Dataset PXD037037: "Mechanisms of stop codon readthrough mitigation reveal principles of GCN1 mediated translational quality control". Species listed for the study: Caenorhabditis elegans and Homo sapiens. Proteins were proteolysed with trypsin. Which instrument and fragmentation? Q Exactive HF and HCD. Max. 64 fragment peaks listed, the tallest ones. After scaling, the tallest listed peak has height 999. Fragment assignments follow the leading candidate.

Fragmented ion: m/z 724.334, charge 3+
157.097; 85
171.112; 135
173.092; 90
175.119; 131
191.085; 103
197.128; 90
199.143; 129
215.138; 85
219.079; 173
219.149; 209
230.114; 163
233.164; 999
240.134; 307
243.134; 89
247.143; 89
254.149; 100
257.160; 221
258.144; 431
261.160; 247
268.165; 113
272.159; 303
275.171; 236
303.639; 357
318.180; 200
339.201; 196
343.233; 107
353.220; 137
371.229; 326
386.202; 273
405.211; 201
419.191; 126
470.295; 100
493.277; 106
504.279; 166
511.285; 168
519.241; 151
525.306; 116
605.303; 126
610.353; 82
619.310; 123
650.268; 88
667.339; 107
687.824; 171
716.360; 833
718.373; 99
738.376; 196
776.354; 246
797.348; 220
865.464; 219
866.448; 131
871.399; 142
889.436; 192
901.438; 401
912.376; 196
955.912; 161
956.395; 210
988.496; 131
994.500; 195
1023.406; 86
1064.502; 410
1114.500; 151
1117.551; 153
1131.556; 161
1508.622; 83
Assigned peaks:
275.171 → y2 +QK
519.241 → y4 +DE
797.348 → y6 +FM
912.376 → y7 +D
955.912 → y15^2
261.160 → b2 +FL
318.180 → b3 +G
865.464 → b7
994.500 → b8 +E
1131.556 → b9 +H
687.824 → b11^2 +QD
257.160 → y2-H2O
258.144 → y2-NH3
386.202 → y3-H2O
1023.406 → y8-NH3
233.164 → a2
Hits:
1. FLGLYRDEHQDFMDEQK [99%]
Mods: none
Theoretical neutral mass: 2169.9790 Da
Intensity explained: 33%
Cleavages seen: 9 of 16
From protein: Small ribosomal subunit protein mS33 (MRPS33, Q9Y291)
Species: Homo sapiens
Neutral mass: 2169.980 Da
Order not shown by the fragments: F1-L2, L4-D7, F12-M13, D14-E15, Q16-K17